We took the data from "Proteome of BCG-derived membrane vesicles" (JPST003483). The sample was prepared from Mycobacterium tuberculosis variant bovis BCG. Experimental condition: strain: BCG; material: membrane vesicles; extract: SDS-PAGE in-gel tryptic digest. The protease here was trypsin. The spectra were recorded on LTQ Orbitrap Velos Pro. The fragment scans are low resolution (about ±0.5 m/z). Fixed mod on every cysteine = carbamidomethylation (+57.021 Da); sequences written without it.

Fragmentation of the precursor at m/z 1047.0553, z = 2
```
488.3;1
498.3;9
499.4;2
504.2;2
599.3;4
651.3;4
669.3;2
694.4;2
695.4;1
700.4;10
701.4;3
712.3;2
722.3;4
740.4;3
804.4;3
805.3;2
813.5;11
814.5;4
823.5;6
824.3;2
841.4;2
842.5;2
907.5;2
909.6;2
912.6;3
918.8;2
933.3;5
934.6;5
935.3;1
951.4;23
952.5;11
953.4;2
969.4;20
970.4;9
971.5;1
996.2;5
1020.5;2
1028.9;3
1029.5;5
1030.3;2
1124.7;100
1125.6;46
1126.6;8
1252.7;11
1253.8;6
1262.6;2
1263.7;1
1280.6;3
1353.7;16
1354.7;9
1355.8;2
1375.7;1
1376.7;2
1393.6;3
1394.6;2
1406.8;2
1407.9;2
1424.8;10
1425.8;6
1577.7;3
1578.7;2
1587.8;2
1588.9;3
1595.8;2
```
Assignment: WAFTYATQPDVITTPLIR 0.99
Mods: none | Calculated mass: 2092.0993 Da | Precursor mass error: -1.6 ppm | Explained intensity: 81% | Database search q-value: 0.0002 | Protein: NADH-quinone oxidoreductase subunit G (nuoG, P9WIV9) | Location: 280-297 | Measured neutral mass: 2092.096 Da
Ion assignments: 1124.7 is y10; 1125.6 is y10 iso1; 951.4 is b8-H2O; 969.4 is b8; 1353.7 is y12; 1252.7 is y11; 813.5 is y7; 700.4 is y6; 1424.8 is y13; 498.3 is y4; 970.4 is b8 iso1; 1354.7 is y12 iso1; 823.5 is b7-H2O; 1425.8 is y13 iso1; 1253.8 is y11 iso1; 722.3 is b6-H2O; 599.3 is y5; 814.5 is y7 iso1; 651.3 is b5-H2O; 701.4 is y6 iso1; 740.4 is b6; 1280.6 is b11; 912.6 is y8; 1577.7 is b14-H2O; 1393.6 is b12; 1587.8 is y14; 1376.7 is b12-NH3; 1595.8 is b14; 841.4 is b7; 909.6 is y16-H2O^2; 669.3 is b5; 1406.8 is y13-H2O; 1262.6 is b11-H2O; 499.4 is y4 iso1; 1394.6 is b12 iso1